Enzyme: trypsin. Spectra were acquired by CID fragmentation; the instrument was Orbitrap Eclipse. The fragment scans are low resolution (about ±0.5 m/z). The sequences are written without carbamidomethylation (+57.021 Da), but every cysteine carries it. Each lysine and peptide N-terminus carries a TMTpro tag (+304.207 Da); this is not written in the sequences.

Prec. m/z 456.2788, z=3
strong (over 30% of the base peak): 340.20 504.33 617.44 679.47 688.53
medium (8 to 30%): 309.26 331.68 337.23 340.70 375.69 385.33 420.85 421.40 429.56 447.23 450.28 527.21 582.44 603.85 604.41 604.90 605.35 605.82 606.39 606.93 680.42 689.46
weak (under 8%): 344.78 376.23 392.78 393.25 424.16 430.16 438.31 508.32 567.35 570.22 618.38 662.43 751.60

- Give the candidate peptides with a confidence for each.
  AQLAPPGRPR, 99%

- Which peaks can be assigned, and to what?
  340.20 = y6++, 375.69 = y7++, 376.23 = b1, 393.25 = b5++, 504.33 = b2, 582.44 = y5, 617.44 = b3, 618.38 = b3 13C, 662.43 = y6-NH3, 679.47 = y6, 680.42 = y6 13C, 688.53 = b4, 689.46 = b4 13C

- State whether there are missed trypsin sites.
  Zero.

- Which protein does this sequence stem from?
  INTEGRAL MEMBRANE PROTEIN (Rhomboid family) (KY5_6857c, A0A291QKA7), residues 199 to 208.

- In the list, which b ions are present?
  b1, b2, b3, b4 and b5.

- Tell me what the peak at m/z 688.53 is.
  The m/z 688.53 peak is b4, meaning the first 4 residues (AQLA), charge 1+.